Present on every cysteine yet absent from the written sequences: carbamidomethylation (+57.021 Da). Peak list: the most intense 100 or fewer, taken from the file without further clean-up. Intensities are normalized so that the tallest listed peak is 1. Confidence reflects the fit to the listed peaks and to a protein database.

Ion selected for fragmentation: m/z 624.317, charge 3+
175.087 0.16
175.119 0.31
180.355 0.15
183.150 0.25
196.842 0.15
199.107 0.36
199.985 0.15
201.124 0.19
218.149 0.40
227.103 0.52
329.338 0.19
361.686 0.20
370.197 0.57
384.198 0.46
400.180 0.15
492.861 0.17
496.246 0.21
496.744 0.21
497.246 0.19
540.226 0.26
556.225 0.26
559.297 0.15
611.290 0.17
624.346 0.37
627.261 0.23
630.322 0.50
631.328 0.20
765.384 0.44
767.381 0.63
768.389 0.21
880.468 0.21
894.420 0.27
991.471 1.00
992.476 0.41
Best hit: KVEW[+15.9949]AHLPEVDDAFAK - 0.35; alternatively none of these - 0.65
Neutral mass: 1869.929 Da
Marked peaks: 218.149 y2, 765.384 y7, 894.420 y8, 991.471 y9, 496.246 y9²⁺, 559.297 b4, 630.322 b5, 767.381 b6, 384.198 b6²⁺, 880.468 b7, 201.124 y2-NH3, 199.107 PE-CO internal, 227.103 PE internal, 556.225 PEVDD internal, 627.261 PEVDDA internal, 496.744 y9²⁺ isotope, 497.246 y9²⁺ 2nd isotope, 631.328 b5 isotope, 768.389 b6 isotope, 992.476 y9 isotope

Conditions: The sample originates from Cupriavidus metallidurans CH34. Experimental condition: medium: Tris-buffered mineral salt medium with sodium gluconate. The peptides result from digestion with trypsin. Instrument = Orbitrap Exploris 480; fragmentation = HCD.